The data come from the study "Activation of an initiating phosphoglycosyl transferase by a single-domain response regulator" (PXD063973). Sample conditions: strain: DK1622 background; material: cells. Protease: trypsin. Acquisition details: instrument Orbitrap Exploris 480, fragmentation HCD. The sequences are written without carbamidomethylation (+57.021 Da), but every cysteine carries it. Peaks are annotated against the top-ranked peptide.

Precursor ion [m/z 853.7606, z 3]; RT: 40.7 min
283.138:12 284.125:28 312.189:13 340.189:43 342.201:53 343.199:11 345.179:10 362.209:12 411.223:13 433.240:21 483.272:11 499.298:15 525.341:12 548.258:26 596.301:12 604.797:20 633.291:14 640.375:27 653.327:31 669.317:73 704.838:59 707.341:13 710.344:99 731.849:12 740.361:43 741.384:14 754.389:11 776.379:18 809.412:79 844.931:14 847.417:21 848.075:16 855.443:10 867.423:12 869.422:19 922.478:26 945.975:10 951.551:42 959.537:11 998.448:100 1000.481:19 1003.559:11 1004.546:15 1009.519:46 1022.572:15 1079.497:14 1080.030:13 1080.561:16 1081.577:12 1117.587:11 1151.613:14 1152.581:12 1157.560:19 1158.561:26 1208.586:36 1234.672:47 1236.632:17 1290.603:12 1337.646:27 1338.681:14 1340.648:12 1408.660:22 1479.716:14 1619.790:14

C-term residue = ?
Lysine, K.

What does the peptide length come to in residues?
Residue count: 24.

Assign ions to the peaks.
[(362.209, "y3"), (433.240, "y4"), (596.301, "y5"), (653.327, "y6"), (710.344, "y7"), (809.412, "y8"), (1009.519, "y10"), (1080.561, "y11"), (1151.613, "y12"), (754.389, "b6"), (869.422, "b7"), (998.448, "b8"), (548.258, "b9(2+)"), (1208.586, "b10"), (604.797, "b10(2+)"), (1337.646, "b11"), (669.317, "b11(2+)"), (1408.660, "b12"), (704.838, "b12(2+)"), (1479.716, "b13"), (740.361, "b13(2+)"), (345.179, "y3-NH3"), (731.849, "b13-NH3(2+)"), (1619.790, "b15-H2O"), (867.423, "b16-NH3(2+)"), (848.075, "precursor-NH3(3+)"), (343.199, "int(AASL)"), (411.223, "int(PLEA)")]

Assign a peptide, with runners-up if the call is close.
  (pyro)-QLPFREDEPLEAAASLVGGYAQSK - 0.99

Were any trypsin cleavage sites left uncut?
1 skipped, after R5.

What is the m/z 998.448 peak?
Assignment for m/z 998.448: b8, i.e. the first 8 residues (QLPFREDE), charge 1+.

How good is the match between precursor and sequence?
From the calculated m/z, 853.7624, an error of -2.1 ppm follows.

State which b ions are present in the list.
b6, b7, b8, b9, b10, b11, b12 and b13.